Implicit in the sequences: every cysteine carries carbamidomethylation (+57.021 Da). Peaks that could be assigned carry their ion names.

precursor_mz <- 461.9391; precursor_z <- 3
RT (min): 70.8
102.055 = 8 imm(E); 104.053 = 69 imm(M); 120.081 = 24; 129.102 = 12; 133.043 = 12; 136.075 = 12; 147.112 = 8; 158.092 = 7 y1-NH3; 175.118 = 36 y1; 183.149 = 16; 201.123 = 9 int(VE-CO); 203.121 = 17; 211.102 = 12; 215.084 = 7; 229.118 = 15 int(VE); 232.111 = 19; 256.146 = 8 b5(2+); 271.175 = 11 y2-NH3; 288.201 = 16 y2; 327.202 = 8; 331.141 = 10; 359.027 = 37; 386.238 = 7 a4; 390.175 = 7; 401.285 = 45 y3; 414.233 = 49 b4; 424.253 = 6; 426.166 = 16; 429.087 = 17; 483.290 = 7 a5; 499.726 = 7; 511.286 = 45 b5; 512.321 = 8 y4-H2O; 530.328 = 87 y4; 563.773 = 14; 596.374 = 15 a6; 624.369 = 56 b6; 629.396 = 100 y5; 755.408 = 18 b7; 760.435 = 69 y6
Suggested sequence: DKGLPIMVELLR (almost certain, 99%)
Mods: none
Formula: C62H110N16O17S
Theoretical neutral mass: 1382.7956 Da
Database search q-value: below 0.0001

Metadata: Source species: Actinia fragacea. Conditions of this sample: material: nematocysts; extract: SDT buffer protein extract, trypsin digest. The proteins were cleaved with trypsin. Measured on Q Exactive HF.